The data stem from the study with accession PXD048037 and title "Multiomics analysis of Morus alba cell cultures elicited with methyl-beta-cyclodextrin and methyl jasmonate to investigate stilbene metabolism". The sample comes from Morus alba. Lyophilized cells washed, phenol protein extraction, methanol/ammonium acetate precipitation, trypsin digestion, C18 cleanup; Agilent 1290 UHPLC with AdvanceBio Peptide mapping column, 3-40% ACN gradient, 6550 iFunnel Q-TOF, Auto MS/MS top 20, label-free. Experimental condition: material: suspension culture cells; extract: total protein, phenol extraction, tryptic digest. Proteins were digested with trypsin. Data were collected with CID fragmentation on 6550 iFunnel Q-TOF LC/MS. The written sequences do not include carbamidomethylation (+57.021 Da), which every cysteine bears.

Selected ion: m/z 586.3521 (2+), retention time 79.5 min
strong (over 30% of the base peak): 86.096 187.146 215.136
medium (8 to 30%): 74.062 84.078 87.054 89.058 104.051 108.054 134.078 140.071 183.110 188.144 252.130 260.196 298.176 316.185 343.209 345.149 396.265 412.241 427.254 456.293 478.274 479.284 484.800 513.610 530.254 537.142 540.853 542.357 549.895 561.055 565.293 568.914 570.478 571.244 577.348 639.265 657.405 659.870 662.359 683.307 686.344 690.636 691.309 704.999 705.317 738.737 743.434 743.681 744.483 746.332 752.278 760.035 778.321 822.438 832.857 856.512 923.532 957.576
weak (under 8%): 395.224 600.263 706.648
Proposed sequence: TLTLSSLIAPR 0.90
Modifications: none
Elemental formula: C52H94N14O16
Error: -6.5 ppm
Intensity explained: 35%
Backbone bonds with an ion: 5 of 10
Protein match: Ribonuclease (L484_011603, W9RKR0)
Residues: 42-52
Precursor neutral mass: 1170.690 Da
Order taken from the database: T1-L2, S5-L7, A9-R11
Interpreted peaks: immonium L/I = 86.096, a2 = 187.146, b2 = 215.136, b3-H2O = 298.176, b3 = 316.185, y3 = 343.209, y4 = 456.293, y9^2 = 479.284, precursor-H2O^2 = 577.348, y7 = 743.434, y8 = 856.512, y9 = 957.576